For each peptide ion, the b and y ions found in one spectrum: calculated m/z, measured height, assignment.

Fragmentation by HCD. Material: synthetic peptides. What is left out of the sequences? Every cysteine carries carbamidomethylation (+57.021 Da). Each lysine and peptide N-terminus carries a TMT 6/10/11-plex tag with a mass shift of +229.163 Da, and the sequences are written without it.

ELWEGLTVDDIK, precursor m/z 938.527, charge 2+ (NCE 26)
<peaks>
[359.213,25%] "b_1"
[376.276,33%] "y_1"
[472.297,38%] "b_2"
[489.360,100%] "y_2"
[604.387,54%] "y_3"
[658.376,28%] "b_3"
[719.414,19%] "y_4"
[759.424,4%] "y_11++"
[787.419,46%] "b_4"
[818.482,12%] "y_5"
[844.440,11%] "b_5"
[919.530,28%] "y_6"
[957.524,25%] "b_6"
[1032.614,6%] "y_7"
[1058.572,11%] "b_7"
[1089.635,42%] "y_8"
[1157.640,9%] "b_8"
[1218.678,20%] "y_9"
[1272.667,37%] "b_9"
[1387.694,64%] "b_10"
[1404.757,20%] "y_10"
[1500.778,15%] "b_11"
[1517.841,12%] "y_11"
</peaks>

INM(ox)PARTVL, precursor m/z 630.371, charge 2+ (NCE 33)
<peaks>
[132.102,7%] "y_1"
[231.170,19%] "y_2"
[332.218,2%] "y_3"
[343.254,100%] "b_1"
[457.297,44%] "b_2"
[464.765,48%] "b_6++"
[488.319,7%] "y_4"
[515.289,27%] "b_7++"
[564.823,62%] "b_8++"
[604.333,49%] "b_3"
[656.409,52%] "y_6"
[772.422,11%] "b_5"
[803.444,6%] "y_7"
[917.487,29%] "y_8"
</peaks>

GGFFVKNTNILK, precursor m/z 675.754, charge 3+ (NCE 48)
<peaks>
[287.192,26%] "b_1"
[344.213,41%] "b_2"
[376.276,92%] "y_1"
[489.360,50%] "y_2"
[491.282,100%] "b_3"
[547.842,17%] "b_6++"
[602.444,15%] "y_3"
[604.863,12%] "b_7++"
[638.350,97%] "b_4"
[644.921,4%] "y_7++"
[655.387,8%] "b_8++"
[712.409,25%] "b_9++"
[716.487,12%] "y_4"
[737.418,39%] "b_5"
[817.534,8%] "y_5"
[931.577,7%] "y_6"
</peaks>

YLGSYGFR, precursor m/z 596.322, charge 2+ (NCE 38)
<peaks>
[175.119,100%] "y_1"
[322.187,7%] "y_2"
[379.209,12%] "y_3"
[393.234,81%] "b_1"
[506.318,34%] "b_2"
[542.272,6%] "y_4"
[563.339,30%] "b_3"
[629.304,8%] "y_5"
[650.371,79%] "b_4"
[686.326,38%] "y_6"
[799.410,57%] "y_7"
[813.434,30%] "b_5"
[870.456,72%] "b_6"
[1017.524,22%] "b_7"
</peaks>

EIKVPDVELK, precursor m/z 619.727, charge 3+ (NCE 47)
<peaks>
[359.213,100%] "b_1"
[376.276,71%] "y_1"
[415.281,60%] "b_3++"
[464.815,18%] "b_4++"
[472.297,41%] "b_2"
[513.342,2%] "b_5++"
[570.855,56%] "b_6++"
[618.402,18%] "y_3"
[620.389,5%] "b_7++"
[684.911,5%] "b_8++"
[693.442,1%] "y_8++"
[717.471,23%] "y_4"
[749.984,1%] "y_9++"
[829.555,12%] "b_3"
[832.498,5%] "y_5"
[928.623,4%] "b_4"
[929.551,27%] "y_6"
[1028.619,4%] "y_7"
[1140.703,3%] "b_6"
</peaks>

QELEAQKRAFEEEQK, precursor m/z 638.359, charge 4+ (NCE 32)
<peaks>
[120.081,5%] "immonium F"
[252.671,3%] "y_2++"
[358.229,8%] "b_1"
[376.276,23%] "y_1"
[481.289,14%] "b_8+++"
[487.271,19%] "b_2"
[504.334,25%] "y_2"
[504.968,5%] "b_9+++"
[541.647,2%] "y_9+++"
[553.991,7%] "b_10+++"
[584.333,4%] "y_10+++"
[597.005,41%] "b_11+++"
[600.355,8%] "b_3"
[608.012,100%] "y_11+++"
[633.377,22%] "y_3"
[640.019,31%] "b_12+++"
[643.379,8%] "b_7++"
[651.026,4%] "y_12+++"
[683.034,31%] "b_13+++"
[688.721,32%] "y_13+++"
[725.720,12%] "b_14+++"
[729.398,35%] "b_4"
[731.735,39%] "y_14+++"
[762.419,19%] "y_4"
[800.435,7%] "b_5"
[811.967,1%] "y_9++"
[830.483,1%] "b_10++"
[891.462,4%] "y_5"
[911.515,2%] "y_11++"
[959.525,1%] "b_12++"
[1024.047,2%] "b_13++"
[1038.531,3%] "y_6"
[1088.076,1%] "b_14++"
[1097.099,1%] "y_14++"
[1109.568,4%] "y_7"
</peaks>

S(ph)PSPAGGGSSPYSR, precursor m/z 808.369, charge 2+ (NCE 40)
<peaks>
[175.119,44%] "y_1"
[262.151,8%] "y_2"
[397.169,63%] "b_1"
[518.246,17%] "y_11++"
[522.267,23%] "y_4"
[609.299,6%] "y_5"
[696.331,5%] "y_6"
[749.343,4%] "b_5"
[810.374,9%] "y_8"
[867.396,27%] "y_9"
[938.433,15%] "y_10"
[1035.485,61%] "y_11"
[1122.517,19%] "y_12"
[1219.570,100%] "y_13"
</peaks>

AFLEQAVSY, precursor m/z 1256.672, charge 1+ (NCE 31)
<peaks>
[301.207,17%] "b_1"
[448.276,33%] "b_2"
[561.360,33%] "b_3"
[690.402,60%] "b_4"
[818.461,84%] "b_5"
[889.498,100%] "b_6"
[988.567,52%] "b_7"
[1075.599,17%] "b_8"
</peaks>

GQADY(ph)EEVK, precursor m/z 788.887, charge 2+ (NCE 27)
<peaks>
[287.192,24%] "b_1"
[376.276,100%] "y_1"
[415.250,44%] "b_2"
[475.344,48%] "y_2"
[486.287,19%] "b_3"
[601.314,77%] "b_4"
[604.387,22%] "y_3"
[973.387,16%] "b_6"
[976.459,50%] "y_5"
[1091.486,17%] "y_6"
[1102.429,29%] "b_7"
[1162.523,21%] "y_7"
[1201.498,50%] "b_8"
</peaks>

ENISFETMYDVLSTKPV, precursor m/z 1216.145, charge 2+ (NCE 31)
<peaks>
[215.139,3%] "y_2"
[359.213,10%] "b_1"
[473.256,14%] "b_2"
[572.397,12%] "y_3"
[586.340,19%] "b_3"
[673.372,11%] "b_4"
[760.477,17%] "y_5"
[820.440,10%] "b_5"
[873.561,14%] "y_6"
[949.483,19%] "b_6"
[972.629,14%] "y_7"
[1050.531,10%] "b_7"
[1109.079,100%] "b_15++"
[1181.571,9%] "b_8"
[1250.719,8%] "y_9"
[1344.634,5%] "b_9"
[1381.760,4%] "y_10"
[1459.661,12%] "b_10"
[1482.807,6%] "y_11"
[1558.730,5%] "b_11"
[1671.814,5%] "b_12"
[1758.846,5%] "b_13"
</peaks>

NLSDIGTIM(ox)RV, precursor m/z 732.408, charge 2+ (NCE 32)
<peaks>
[344.213,22%] "b_1"
[457.297,22%] "b_2"
[659.356,100%] "b_4"
[673.869,11%] "b_10++"
[772.440,11%] "b_5"
[805.460,22%] "y_7"
[930.509,11%] "b_7"
</peaks>

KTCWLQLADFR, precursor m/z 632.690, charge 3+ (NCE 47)
<peaks>
[175.119,37%] "y_1"
[294.218,3%] "b_1++"
[322.187,100%] "y_2"
[344.742,5%] "b_2++"
[424.757,24%] "b_3++"
[437.214,2%] "y_3"
[508.251,2%] "y_4"
[517.797,15%] "b_4++"
[574.339,7%] "b_5++"
[587.428,5%] "b_1"
[621.336,2%] "y_5"
[638.368,5%] "b_6++"
[688.476,2%] "b_2"
[749.394,2%] "y_6"
[848.506,3%] "b_3"
[862.478,3%] "y_7"
[1034.586,1%] "b_4"
</peaks>

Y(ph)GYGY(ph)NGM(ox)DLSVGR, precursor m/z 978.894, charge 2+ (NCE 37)
<peaks>
[175.119,51%] "y_1"
[232.140,31%] "y_2"
[331.209,19%] "y_3"
[418.241,26%] "y_4"
[473.200,38%] "b_1"
[530.221,21%] "b_2"
[531.325,100%] "y_5"
[646.352,17%] "y_6"
[693.285,19%] "b_3"
[750.306,17%] "b_4"
[993.336,12%] "b_5"
[1107.379,12%] "b_6"
[1164.400,6%] "b_7"
</peaks>